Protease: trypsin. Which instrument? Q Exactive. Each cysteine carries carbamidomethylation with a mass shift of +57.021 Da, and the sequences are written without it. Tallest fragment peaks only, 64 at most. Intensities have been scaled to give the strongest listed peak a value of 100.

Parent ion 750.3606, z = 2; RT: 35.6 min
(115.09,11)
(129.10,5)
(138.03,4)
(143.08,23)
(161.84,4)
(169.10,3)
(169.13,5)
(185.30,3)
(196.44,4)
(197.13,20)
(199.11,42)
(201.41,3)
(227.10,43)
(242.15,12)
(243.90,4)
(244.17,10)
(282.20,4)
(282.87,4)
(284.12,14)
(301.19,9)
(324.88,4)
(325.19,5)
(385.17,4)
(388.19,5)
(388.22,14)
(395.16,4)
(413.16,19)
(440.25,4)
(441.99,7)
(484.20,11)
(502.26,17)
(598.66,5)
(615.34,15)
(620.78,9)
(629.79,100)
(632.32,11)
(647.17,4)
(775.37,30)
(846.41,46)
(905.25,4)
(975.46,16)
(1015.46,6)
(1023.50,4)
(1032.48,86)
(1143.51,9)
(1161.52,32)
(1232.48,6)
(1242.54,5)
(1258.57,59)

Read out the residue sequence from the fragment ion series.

Precursor: m/z 750.3606; charge: 2+; neutral mass: 1498.707 Da.

Beginning at water plus a proton (19.018), read the y ions from the C-terminus:
y2 244.17: +225.15 = possibly K + P
y3 301.19: +57.02 = G
y4 388.22: +87.03 = S
y5 502.26: +114.04 = N
y6 615.34: +113.08 = L/I
y7 775.37: +160.03 = C(+57.02)
y8 846.41: +71.04 = A
y9 975.46: +129.05 = E
y10 1032.48: +57.02 = G
y11 1161.52: +129.04 = E
y12 1258.57: +97.05 = P
Last y ion to MH+: 241.14 = possibly L/I + Q

b-ion series, N-terminus onward, starting at 1.007 (a proton):
b2 143.08: +142.07 = a gap consistent with A + A
b3 242.15: +99.07 = V

Partial sequence: [142.07]VPEGEACLNSG[225.15]. L stands for leucine or isoleucine, which have the same mass.

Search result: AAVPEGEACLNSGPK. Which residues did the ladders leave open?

The gap of 142.07 is AA, calculated 142.074.
The gap of 225.15 is PK, calculated 225.148.
Total: 1498.709 Da calculated, 1498.707 Da from the precursor.

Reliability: 99%
Ions assigned: a2 (115.09), y1-H2O (129.10), b2 (143.08), int. VP-CO (169.13), int. VP (197.13), int. PE-CO (199.11), int. PE (227.10), b3 (242.15), y2 (244.17), int. PEG (284.12), y3 (301.19), y7 2+ (388.19), y4 (388.22), int. PEGE (413.16), int. PEGEA (484.20), y5 (502.26), y6 (615.34), y12-H2O 2+ (620.78), y12 2+ (629.79), y7 (775.37), y8 (846.41), y9 (975.46), y10-NH3 (1015.46), y10 (1032.48), y11-H2O (1143.51), y11 (1161.52), y12 (1258.57)